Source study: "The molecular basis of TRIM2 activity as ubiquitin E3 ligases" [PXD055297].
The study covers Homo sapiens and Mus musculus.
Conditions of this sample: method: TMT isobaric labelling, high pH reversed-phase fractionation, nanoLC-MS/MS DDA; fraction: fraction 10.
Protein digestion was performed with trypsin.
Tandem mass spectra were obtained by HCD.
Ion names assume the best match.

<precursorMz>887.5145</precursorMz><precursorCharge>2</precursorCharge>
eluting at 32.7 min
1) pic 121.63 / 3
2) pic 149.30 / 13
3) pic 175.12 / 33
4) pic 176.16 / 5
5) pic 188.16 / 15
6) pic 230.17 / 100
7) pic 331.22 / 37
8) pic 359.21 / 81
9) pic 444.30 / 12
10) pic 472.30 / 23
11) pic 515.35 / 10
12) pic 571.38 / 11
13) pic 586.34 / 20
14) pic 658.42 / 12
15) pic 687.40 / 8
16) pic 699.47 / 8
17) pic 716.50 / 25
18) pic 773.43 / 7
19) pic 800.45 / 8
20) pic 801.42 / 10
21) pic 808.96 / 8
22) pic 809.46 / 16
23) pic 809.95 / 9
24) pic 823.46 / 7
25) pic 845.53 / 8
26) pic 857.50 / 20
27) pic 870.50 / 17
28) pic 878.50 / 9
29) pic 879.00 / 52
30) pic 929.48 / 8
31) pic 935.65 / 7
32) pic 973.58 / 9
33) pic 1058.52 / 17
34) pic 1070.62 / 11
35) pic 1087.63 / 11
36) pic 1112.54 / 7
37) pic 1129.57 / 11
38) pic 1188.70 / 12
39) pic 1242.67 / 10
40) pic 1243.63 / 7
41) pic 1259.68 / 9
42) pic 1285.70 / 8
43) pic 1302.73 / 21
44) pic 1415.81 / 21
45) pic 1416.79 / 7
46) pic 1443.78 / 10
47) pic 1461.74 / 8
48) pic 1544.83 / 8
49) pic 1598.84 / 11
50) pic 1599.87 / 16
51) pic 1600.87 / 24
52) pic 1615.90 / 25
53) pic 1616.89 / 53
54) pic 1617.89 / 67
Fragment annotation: 175.12 is y(1), 230.17 is whole tag, 331.22 is a(1), 359.21 is b(1), 444.30 is a(2), 472.30 is b(2), 515.35 is y(2)-17, 586.34 is b(3), 687.40 is b(4), 699.47 is y(4)-17, 716.50 is y(4), 800.45 is b(10)(2+), 801.42 is b(5), 845.53 is y(5), 878.50 is prec-18(2+), 879.00 is prec-17(2+), 929.48 is b(6), 973.58 is y(6), 1058.52 is b(7), 1070.62 is y(7)-17, 1087.63 is y(7), 1112.54 is b(8)-17, 1129.57 is b(8), 1188.70 is y(8), 1242.67 is b(9), 1285.70 is y(9)-17, 1302.73 is y(9), 1415.81 is y(10)
Peptide candidates:
* (+229.16)-EINTNQEALK(+229.16)R (near certain, 99%)
PTMs: a TMT 6/10/11-plex tag on the N-terminus and a TMT 6/10/11-plex tag on K10 | Molecular formula: C70[13C]8H134N20[15N]2O24 | Mass error: -0.3 ppm | Share of listed intensity explained: 60% | Bonds covered: 10 of 10 | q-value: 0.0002 | Neutral mass: 1773.014 Da | Order not shown by the fragments: none